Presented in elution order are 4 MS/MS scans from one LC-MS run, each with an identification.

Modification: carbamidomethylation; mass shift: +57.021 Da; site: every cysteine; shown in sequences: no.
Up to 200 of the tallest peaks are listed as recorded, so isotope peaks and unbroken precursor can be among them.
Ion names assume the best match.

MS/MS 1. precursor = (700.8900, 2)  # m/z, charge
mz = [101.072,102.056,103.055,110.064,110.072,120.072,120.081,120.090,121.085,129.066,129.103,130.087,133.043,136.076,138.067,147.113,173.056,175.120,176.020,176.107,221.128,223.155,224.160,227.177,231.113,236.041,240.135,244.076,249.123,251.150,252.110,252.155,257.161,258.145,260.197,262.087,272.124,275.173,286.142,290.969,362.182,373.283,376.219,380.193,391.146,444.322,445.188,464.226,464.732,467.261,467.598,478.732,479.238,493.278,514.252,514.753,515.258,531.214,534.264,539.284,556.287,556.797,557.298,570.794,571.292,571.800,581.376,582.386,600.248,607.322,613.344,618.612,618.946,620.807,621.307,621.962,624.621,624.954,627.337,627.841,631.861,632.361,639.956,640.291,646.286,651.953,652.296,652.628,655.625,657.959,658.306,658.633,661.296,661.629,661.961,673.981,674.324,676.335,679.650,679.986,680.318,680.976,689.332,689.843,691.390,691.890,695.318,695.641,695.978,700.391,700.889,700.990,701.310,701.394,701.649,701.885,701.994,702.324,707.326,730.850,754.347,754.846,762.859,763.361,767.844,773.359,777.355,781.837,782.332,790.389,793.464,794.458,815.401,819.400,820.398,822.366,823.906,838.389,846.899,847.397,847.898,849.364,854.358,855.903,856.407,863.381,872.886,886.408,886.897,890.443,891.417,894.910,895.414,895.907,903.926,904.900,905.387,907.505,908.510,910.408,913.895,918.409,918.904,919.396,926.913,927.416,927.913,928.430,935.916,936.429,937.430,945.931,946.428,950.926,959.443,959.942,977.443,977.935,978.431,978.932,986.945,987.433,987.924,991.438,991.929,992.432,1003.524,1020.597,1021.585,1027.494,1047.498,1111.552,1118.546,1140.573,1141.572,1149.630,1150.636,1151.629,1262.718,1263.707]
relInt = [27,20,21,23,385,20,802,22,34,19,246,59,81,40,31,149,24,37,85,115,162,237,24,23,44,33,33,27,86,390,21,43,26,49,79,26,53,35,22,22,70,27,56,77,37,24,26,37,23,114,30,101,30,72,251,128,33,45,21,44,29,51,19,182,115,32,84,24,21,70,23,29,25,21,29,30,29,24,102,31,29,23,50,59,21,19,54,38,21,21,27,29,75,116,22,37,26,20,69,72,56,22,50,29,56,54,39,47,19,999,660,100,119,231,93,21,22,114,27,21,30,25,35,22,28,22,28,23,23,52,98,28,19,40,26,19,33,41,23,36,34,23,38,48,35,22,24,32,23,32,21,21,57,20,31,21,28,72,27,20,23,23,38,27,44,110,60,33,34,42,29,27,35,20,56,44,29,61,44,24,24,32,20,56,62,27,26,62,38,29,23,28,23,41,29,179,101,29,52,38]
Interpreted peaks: 147.113 y1, 260.197 y2, 373.283 y3, 444.322 y4, 581.376 y5, 793.464 y7, 907.505 y8, 1020.597 y9, 1149.630 y10, 1262.718 y11, 631.861 y11 2+, 251.150 b2, 380.193 b3, 493.278 b4, 607.322 b5, 819.400 b7, 478.732 b8 2+, 1027.494 b9, 514.252 b9 2+, 1140.573 b10, 570.794 b10 2+, 627.337 b11 2+, 129.103 y1-H2O, 130.087 y1-NH3, 362.182 b3-H2O, 223.155 a2, 691.390 p-H2O 2+, 700.391 p 2+, 534.264 internal PDHAI, 102.056 E immonium, 110.072 H immonium, 224.160 a2 isotope, 252.155 b2 isotope, 479.238 b8 2+ isotope, 514.753 b9 2+ isotope, 515.258 b9 2+ 2nd isotope, 571.292 b10 2+ isotope, 627.841 b11 2+ isotope, 632.361 y11 2+ isotope, 691.890 p-H2O 2+ isotope, 700.889 p 2+ isotope, 701.394 p 2+ 2nd isotope, 820.398 b7 isotope, 908.510 y8 isotope, 1141.572 b10 isotope, 1150.636 y10 isotope, 1151.629 y10 2nd isotope
Candidates, best first:
1. HLEINPDHAIIK via the M+1 peak, 0.99

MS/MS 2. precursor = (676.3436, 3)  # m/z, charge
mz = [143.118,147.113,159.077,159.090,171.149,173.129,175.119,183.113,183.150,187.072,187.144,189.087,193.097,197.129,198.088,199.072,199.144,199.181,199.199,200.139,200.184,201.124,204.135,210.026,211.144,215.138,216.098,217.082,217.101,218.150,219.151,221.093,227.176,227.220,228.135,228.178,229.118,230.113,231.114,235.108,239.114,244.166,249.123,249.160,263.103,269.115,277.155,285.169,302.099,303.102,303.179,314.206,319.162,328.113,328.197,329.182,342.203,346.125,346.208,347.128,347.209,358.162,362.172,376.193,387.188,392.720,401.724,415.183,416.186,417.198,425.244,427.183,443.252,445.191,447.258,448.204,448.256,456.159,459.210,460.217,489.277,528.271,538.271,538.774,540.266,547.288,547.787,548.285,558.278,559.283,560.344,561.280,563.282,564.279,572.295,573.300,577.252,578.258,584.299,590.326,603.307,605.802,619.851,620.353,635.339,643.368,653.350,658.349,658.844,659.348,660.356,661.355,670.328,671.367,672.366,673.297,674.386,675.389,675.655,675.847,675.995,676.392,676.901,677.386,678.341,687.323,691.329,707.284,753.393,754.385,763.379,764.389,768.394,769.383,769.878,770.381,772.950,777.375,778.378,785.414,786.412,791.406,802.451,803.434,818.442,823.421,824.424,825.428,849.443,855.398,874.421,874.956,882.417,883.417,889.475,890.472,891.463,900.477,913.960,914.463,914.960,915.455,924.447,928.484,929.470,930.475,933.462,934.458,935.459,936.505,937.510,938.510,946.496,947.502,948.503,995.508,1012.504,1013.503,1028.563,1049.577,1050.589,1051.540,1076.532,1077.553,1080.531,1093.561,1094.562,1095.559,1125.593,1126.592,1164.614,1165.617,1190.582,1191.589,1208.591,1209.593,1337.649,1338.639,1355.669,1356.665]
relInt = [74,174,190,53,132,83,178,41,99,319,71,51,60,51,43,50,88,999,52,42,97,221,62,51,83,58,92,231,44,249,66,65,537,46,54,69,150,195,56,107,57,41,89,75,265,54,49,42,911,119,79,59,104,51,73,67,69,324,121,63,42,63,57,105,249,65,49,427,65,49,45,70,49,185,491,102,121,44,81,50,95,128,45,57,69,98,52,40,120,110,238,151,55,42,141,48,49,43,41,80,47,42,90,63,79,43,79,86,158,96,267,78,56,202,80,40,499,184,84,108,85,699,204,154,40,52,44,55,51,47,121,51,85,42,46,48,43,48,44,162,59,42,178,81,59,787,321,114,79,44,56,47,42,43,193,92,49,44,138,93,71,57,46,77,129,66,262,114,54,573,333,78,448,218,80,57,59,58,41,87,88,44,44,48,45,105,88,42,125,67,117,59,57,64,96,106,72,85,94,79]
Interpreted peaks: 147.113 y1, 218.150 y2, 346.208 y3, 447.258 y4, 560.344 y5, 674.386 y6, 802.451 y7, 401.724 y7 2+, 889.475 y8, 946.496 y9, 1093.561 y10, 547.288 y10 2+, 1208.591 y11, 1355.669 y12, 678.341 y12 2+, 227.176 b2, 314.206 b3, 443.252 b4, 572.295 b5, 671.367 b6, 818.442 b7, 933.462 b8, 1080.531 b9, 200.139 y2-H2O, 201.124 y2-NH3, 328.197 y3-H2O, 329.182 y3-NH3, 785.414 y7-NH3, 392.720 y7-H2O 2+, 928.484 y9-H2O, 929.470 y9-NH3, 1076.532 y10-NH3, 538.774 y10-NH3 2+, 1190.582 y11-H2O, 1337.649 y12-H2O, 1338.639 y12-NH3, 425.244 b4-H2O, 653.350 b6-H2O, 199.181 a2, 643.368 a6, 670.328 p-NH3 3+, 328.113 internal SEE-H2O, 346.125 internal SEE, 358.162 internal EEV, 362.172 internal VFD, 445.191 internal SEEV, 459.210 internal LSEE, 200.184 a2 isotope, 219.151 y2 isotope, 228.178 b2 isotope, 347.128 internal SEE isotope, 347.209 y3 isotope, 460.217 internal LSEE isotope, 547.787 y10 2+ isotope, 548.285 y10 2+ 2nd isotope, 573.300 b5 isotope, 672.366 b6 isotope, 675.389 y6 isotope, 786.412 y7-NH3 isotope, 890.472 y8 isotope, 930.475 y9-NH3 isotope, 934.458 b8 isotope, 935.459 b8 2nd isotope, 947.502 y9 isotope, 948.503 y9 2nd isotope, 1094.562 y10 isotope, 1095.559 y10 2nd isotope, 1191.589 y11-H2O isotope, 1209.593 y11 isotope, 1356.665 y12 isotope
Candidates, best first:
1. LLSEEVFDFGSQNLTQAK via the M+1 peak, 0.99

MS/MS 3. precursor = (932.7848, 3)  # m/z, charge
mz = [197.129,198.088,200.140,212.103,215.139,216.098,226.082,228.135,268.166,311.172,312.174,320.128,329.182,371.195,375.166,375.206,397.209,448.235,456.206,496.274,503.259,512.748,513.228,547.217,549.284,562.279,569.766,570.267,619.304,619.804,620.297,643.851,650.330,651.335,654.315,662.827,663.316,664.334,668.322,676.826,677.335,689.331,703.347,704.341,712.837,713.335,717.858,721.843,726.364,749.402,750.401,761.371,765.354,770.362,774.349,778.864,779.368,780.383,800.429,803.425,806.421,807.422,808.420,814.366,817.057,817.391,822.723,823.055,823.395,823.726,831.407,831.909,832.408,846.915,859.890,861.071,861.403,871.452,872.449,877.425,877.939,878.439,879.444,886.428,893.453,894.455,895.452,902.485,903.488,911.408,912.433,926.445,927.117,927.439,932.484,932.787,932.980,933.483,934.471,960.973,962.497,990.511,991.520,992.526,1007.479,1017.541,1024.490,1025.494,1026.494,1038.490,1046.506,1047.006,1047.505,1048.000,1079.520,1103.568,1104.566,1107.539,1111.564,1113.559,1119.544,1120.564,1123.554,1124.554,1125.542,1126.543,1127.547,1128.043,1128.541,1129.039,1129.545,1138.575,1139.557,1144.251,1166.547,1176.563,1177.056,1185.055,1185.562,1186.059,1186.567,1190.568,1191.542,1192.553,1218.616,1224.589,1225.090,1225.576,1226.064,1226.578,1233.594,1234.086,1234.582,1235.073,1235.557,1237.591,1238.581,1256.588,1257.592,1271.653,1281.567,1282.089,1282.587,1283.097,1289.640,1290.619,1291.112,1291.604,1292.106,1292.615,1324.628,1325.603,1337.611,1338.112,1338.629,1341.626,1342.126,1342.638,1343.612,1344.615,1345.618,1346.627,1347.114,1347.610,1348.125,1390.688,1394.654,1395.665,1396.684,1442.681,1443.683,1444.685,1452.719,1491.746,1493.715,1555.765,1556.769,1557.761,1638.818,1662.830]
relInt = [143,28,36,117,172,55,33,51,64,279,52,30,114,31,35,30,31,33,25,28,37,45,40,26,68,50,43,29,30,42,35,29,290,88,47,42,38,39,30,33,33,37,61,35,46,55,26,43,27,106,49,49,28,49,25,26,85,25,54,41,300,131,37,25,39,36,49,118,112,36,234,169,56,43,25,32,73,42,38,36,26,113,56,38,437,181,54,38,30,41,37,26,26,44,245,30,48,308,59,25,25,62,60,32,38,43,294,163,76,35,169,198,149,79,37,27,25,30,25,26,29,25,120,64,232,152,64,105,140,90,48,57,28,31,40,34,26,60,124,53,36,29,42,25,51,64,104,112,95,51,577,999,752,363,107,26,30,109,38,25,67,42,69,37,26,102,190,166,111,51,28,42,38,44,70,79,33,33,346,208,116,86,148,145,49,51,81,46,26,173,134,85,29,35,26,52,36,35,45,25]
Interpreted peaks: 448.235 y3, 549.284 y4, 650.330 y5, 749.402 y6, 375.206 y6 2+, 806.421 y7, 893.453 y8, 1024.490 y9, 512.748 y9 2+, 1125.542 y10, 1256.588 y11, 1343.612 y12, 1442.681 y13, 721.843 y13 2+, 1555.765 y14, 846.915 y15 2+, 1046.506 y19 2+, 1128.043 y20 2+, 1185.055 y21 2+, 1233.594 y22 2+, 822.723 y22 3+, 1290.619 y23 2+, 215.139 b2, 329.182 b3, 703.347 b6, 620.297 b11 2+, 676.826 b12 2+, 726.364 b13 2+, 1123.554 b21 2+, 1007.479 y9-NH3, 1107.539 y10-H2O, 1238.581 y11-H2O, 1325.603 y12-H2O, 663.316 y12-H2O 2+, 712.837 y13-H2O 2+, 713.335 y13-NH3 2+, 1119.544 y20-NH3 2+, 1176.563 y21-NH3 2+, 1224.589 y22-H2O 2+, 1282.089 y23-NH3 2+, 197.129 b2-H2O, 311.172 b3-H2O, 668.322 b12-NH3 2+, 717.858 b13-NH3 2+, 761.371 b14-NH3 2+, 877.425 b16-NH3 2+, 926.445 p-NH3 3+, 198.088 internal TN-H2O, 200.140 internal LN-CO, 212.103 internal NP, 216.098 internal TN, 228.135 internal LN, 320.128 internal SMT, 375.166 internal PNY, 547.217 internal PNYGD, 312.174 b3-H2O isotope, 651.335 y5 isotope, 750.401 y6 isotope, 807.422 y7 isotope, 808.420 y7 2nd isotope, 823.055 y22 3+ isotope, 823.395 y22 3+ 2nd isotope, 823.726 y22 3+ 3rd isotope, 894.455 y8 isotope, 895.452 y8 2nd isotope, 1025.494 y9 isotope, 1026.494 y9 2nd isotope, 1047.006 y19 2+ isotope, 1047.505 y19 2+ 2nd isotope, 1048.000 y19 2+ 3rd isotope, 1126.543 y10 isotope, 1127.547 y10 2nd isotope, 1128.541 y20 2+ isotope, 1129.039 y20 2+ 2nd isotope, 1129.545 y20 2+ 3rd isotope, 1177.056 y21-NH3 2+ isotope, 1185.562 y21 2+ isotope, 1186.059 y21 2+ 2nd isotope, 1186.567 y21 2+ 3rd isotope, 1225.090 y22-H2O 2+ isotope, 1234.086 y22 2+ isotope, 1234.582 y22 2+ 2nd isotope, 1257.592 y11 isotope, 1282.587 y23-NH3 2+ isotope, 1283.097 y23-NH3 2+ 2nd isotope, 1291.112 y23 2+ isotope, 1291.604 y23 2+ 2nd isotope, 1292.106 y23 2+ 3rd isotope, 1344.615 y12 isotope, 1345.618 y12 2nd isotope, 1346.627 y12 3rd isotope, 1443.683 y13 isotope, 1444.685 y13 2nd isotope, 1556.769 y14 isotope, 1557.761 y14 2nd isotope
Candidates, best first:
1. LTNPNYGDLNHLVSMTMSGVTTCLR via the M+2 peak, 0.98

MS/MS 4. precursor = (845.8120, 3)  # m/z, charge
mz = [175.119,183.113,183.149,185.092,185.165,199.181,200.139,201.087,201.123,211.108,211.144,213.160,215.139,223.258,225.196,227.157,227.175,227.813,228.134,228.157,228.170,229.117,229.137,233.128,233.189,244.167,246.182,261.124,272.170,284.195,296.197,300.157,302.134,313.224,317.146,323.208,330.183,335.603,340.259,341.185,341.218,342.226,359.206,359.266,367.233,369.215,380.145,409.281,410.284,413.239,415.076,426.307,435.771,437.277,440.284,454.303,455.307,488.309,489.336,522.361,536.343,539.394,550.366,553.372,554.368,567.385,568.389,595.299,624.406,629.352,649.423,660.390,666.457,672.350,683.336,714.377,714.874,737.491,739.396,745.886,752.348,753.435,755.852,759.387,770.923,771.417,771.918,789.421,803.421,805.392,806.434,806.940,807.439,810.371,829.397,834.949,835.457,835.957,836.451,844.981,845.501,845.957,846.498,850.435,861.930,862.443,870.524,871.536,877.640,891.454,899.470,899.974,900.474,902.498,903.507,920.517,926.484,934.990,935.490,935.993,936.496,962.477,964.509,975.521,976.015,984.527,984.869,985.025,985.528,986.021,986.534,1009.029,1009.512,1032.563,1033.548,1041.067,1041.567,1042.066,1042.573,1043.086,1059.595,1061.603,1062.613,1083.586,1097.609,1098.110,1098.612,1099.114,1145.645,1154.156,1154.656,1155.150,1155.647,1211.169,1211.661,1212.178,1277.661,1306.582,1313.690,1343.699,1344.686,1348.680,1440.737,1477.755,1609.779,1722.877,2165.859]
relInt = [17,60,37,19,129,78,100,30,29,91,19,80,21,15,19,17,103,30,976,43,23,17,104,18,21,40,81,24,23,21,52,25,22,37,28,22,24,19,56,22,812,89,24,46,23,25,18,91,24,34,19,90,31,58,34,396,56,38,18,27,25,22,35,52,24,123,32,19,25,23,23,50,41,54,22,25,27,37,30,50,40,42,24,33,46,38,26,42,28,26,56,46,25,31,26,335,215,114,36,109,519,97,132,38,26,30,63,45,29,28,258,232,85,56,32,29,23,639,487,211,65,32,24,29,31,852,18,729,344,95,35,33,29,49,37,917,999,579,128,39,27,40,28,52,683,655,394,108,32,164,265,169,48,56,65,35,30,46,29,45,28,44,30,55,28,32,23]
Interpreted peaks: 246.182 y2, 359.266 y3, 488.309 y4, 660.390 y6, 870.524 y8, 435.771 y8 2+, 714.377 y13 2+, 770.923 y14 2+, 806.434 y15 2+, 834.949 y16 2+, 899.470 y17 2+, 934.990 y18 2+, 984.527 y19 2+, 1041.067 y20 2+, 1097.609 y21 2+, 1154.156 y22 2+, 1211.169 y23 2+, 228.134 b2, 341.218 b3, 454.303 b4, 567.385 b5, 666.457 b6, 737.491 b7, 228.170 y2-H2O, 926.484 y18-NH3 2+, 975.521 y19-H2O 2+, 1032.563 y20-NH3 2+, 1145.645 y22-NH3 2+, 211.108 b2-NH3, 323.208 b3-H2O, 437.277 b4-NH3, 550.366 b5-NH3, 649.423 b6-NH3, 200.139 a2, 313.224 a3, 426.307 a4, 539.394 a5, 183.149 internal PI-CO, 185.165 internal IV-CO, 199.181 internal II-CO, 201.087 internal AE, 201.123 internal ID-CO, 211.144 internal PI, 213.160 internal IV, 215.139 internal IT, 227.175 internal II, 229.117 internal ID, 284.195 internal IVA, 300.157 internal VAE, 302.134 internal TAE, 340.259 internal III, 413.239 internal IVAE, 455.307 b4 isotope, 568.389 b5 isotope, 714.874 y13 2+ isotope, 806.940 y15 2+ isotope, 807.439 y15 2+ 2nd isotope, 835.457 y16 2+ isotope, 835.957 y16 2+ 2nd isotope, 899.974 y17 2+ isotope, 900.474 y17 2+ 2nd isotope, 935.490 y18 2+ isotope, 935.993 y18 2+ 2nd isotope, 936.496 y18 2+ 3rd isotope, 976.015 y19-H2O 2+ isotope, 985.025 y19 2+ isotope, 985.528 y19 2+ 2nd isotope, 986.021 y19 2+ 3rd isotope, 1041.567 y20 2+ isotope, 1042.066 y20 2+ 2nd isotope, 1042.573 y20 2+ 3rd isotope, 1098.110 y21 2+ isotope, 1098.612 y21 2+ 2nd isotope, 1099.114 y21 2+ 3rd isotope, 1154.656 y22 2+ isotope, 1155.150 y22 2+ 2nd isotope, 1155.647 y22 2+ 3rd isotope, 1211.661 y23 2+ isotope
Candidates, best first:
1. LNIIIVAEGAIDRDGNPITAELVK via the M+1 peak, 0.99

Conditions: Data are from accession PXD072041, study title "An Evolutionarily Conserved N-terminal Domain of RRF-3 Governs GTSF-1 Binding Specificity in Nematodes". The study's record names Caenorhabditis briggsae and Pristionchus pacificus. The study tests whether the nematode GTSF-1 binds the RNA-dependent RNA polymerase RRF-3, rather than PIWI, across nematode species, and maps the binding domain. Immunoprecipitation with mass spectrometry of GTSF-1 from gravid adult lysates of C. briggsae and P. pacificus was compared with rabbit IgG control pull-downs or gtsf-1 deletion animals, with 4 biological replicates. Sample conditions: material: whole animals (gravid adults); genotype: wild type; treatment: IgG control (rabbit IgG); time: adult; extract: immunoprecipitation. Protein cleavage by trypsin. Instrument used: Q Exactive Plus. Fragmentation used: HCD.